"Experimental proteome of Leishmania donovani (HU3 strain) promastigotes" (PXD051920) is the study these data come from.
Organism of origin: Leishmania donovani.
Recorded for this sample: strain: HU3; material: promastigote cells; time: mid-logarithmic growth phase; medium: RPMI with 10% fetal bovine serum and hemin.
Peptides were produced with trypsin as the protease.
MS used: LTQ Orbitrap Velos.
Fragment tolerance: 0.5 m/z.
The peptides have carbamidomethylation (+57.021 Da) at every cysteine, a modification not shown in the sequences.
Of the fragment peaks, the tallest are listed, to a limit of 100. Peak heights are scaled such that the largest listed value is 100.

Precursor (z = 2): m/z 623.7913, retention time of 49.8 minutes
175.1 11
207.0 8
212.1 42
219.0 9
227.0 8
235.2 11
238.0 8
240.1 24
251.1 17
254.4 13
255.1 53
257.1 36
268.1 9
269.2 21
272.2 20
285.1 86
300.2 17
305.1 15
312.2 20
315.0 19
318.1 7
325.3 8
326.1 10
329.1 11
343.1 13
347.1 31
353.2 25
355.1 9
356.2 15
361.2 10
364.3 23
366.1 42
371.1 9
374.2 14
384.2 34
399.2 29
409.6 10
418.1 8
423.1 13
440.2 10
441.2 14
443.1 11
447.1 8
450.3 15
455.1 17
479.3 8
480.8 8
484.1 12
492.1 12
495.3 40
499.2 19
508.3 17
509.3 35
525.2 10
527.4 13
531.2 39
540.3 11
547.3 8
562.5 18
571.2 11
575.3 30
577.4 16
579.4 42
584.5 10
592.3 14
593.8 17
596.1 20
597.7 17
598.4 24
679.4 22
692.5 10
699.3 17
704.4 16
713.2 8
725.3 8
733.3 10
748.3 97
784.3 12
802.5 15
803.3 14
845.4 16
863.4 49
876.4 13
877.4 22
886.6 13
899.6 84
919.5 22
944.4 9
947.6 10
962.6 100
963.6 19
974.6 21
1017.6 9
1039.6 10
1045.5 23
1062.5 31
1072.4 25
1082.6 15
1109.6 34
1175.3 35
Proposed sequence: AIN[Deamidated]AQMSMSHR - 0.95
Elemental formula: C49H83N17O17S2
Bonds covered: 7 of 10
Observed mass: 1245.568 Da
Stretches of unproven order: A1-I2, M6-M8
Interpreted peaks: 175.1 is y1, 272.2 is a3, 300.2 is b3, 312.2 is y2, 343.1 is a4, 353.2 is b4-H2O, 371.1 is b4, 399.2 is y3, 499.2 is b5, 699.3 is b7-H2O, 748.3 is y6, 876.4 is y7, 947.6 is y8, 1062.5 is y9, 1072.4 is b10